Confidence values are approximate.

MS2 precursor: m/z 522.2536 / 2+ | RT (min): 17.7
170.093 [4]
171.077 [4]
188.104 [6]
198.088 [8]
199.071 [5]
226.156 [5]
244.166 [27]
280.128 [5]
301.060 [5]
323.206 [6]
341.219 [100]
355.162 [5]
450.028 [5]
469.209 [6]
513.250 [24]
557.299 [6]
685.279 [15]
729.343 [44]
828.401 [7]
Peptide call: QSVGDSEPPK
Estimated confidence: almost certain
Formula: C43H70N12O18; Calculated mass: 1042.4931 Da; Precursor error: -0.4 ppm; Explained intensity: 89%; Protein: Resistance-Nodulation-Cell Division (RND) multidrug efflux membrane fusion protein MexE (mexE, Q9I0Y9); Protein positions: 390-399; Observed mass: 1042.493 Da; Order taken from the database: Q1-V3, G4-D5, S6-E7, P9-K10
Ions assigned: y2 244.166, y3 341.219, y5 557.299, y7 729.343, y2-18 226.156, y3-18 323.206, b2-18 198.088, b2-17 199.071, b4-17 355.162, b5-18 469.209, b7-18 685.279, a2 188.104, precursor-18^2+ 513.250

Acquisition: Species of origin: Pseudomonas aeruginosa PAO1. Sample conditions: material: cells; medium: M9 minimal medium; time: 16 h (mid-log phase). Enzymatic digestion was performed using trypsin. Note that the instrument was Q Exactive.